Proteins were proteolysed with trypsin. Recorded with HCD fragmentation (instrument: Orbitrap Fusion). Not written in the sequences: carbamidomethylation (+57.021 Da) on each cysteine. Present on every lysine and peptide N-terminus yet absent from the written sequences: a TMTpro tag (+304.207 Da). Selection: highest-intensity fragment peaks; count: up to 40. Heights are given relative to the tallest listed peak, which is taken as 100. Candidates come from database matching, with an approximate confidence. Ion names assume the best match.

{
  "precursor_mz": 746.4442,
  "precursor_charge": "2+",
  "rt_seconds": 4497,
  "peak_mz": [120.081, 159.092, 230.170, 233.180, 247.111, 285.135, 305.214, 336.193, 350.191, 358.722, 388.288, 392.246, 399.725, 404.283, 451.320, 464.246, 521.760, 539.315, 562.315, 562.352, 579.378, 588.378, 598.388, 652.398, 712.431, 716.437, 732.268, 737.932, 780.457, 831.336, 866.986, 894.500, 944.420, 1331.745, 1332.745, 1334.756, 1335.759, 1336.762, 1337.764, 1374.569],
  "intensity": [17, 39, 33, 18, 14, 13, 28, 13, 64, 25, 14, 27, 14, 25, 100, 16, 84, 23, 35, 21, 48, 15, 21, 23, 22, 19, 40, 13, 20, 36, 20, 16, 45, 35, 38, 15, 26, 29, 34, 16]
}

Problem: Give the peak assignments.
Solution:
- imm(F), 120.081
- tag ion, 305.214
- b1+, 392.246
- y1+, 451.320
- b2+, 539.315
- y2+, 598.388
- b3+, 652.398
- y3+, 712.431
- prec-NH3++, 737.932
- b4+, 780.457
- b5+, 894.500

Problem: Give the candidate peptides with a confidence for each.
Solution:
#1 SFLQNFK (almost certain)